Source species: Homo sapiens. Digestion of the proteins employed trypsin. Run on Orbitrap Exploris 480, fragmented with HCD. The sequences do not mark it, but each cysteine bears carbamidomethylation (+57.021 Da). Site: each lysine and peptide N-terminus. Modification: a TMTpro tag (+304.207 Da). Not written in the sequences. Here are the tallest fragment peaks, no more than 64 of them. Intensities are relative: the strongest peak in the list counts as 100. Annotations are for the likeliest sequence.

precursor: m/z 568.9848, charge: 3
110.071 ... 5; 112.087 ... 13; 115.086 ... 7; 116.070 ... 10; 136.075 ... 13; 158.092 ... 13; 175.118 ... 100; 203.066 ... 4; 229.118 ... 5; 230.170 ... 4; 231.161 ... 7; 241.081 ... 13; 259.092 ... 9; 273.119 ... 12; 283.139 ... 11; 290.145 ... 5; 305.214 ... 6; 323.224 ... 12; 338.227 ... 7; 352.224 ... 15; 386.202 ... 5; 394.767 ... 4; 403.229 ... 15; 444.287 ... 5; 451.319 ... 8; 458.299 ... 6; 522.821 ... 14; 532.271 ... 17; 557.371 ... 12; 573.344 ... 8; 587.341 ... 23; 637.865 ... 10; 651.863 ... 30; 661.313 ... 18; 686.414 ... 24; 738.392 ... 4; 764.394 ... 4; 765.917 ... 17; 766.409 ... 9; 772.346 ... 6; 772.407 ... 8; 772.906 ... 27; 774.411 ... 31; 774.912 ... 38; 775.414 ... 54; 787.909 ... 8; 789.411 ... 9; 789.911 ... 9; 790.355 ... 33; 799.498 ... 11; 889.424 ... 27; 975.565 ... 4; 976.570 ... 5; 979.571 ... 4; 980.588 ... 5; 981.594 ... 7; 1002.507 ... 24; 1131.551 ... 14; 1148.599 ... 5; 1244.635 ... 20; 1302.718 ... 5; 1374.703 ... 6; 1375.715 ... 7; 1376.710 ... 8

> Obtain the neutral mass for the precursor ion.
By the relation M = (m/z − 1.00728) × 3, M is 1703.933 Da.

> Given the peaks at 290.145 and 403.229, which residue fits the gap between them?
The peaks are 113.084 apart, matching leucine or isoleucine (L/I) with residue mass 113.084.

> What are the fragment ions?
y1 +R = 175.118 | y2 +D = 290.145 | y3 +L = 403.229 | y4 +E = 532.271 | y5 +E = 661.313 | y6 +E = 790.355 | y7 +V = 889.424 | y8 +L = 1002.507 | y9 +Q[+0.9840] = 1131.551 | y10 +I = 1244.635 | b1++ +R = 231.161 | b3++ +IQ[+0.9840] = 352.224 | b5++ +LV = 458.299 | b6++ +E = 522.821 | b7++ +E = 587.341 | b8 +E = 1302.718 | b8++ = 651.863 | b10++ +LD = 765.917 | y1-NH3 = 158.092 | y2-NH3 = 273.119 | y3-NH3 = 386.202 | y6-H2O = 772.346 | b2-NH3 = 557.371 | b3-NH3 = 686.414 | b4-NH3 = 799.498 | int(VE) = 229.118 | int(EE-H2O) = 241.081 | int(EE) = 259.092 | imm. R-NH3 = 112.087 | intact tag = 305.214

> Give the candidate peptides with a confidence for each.
RIQ[+0.9840]LVEEELDR 98%

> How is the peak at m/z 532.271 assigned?
What appears at m/z 532.271 is y4, namely the last 4 residues (ELDR), charge 1+.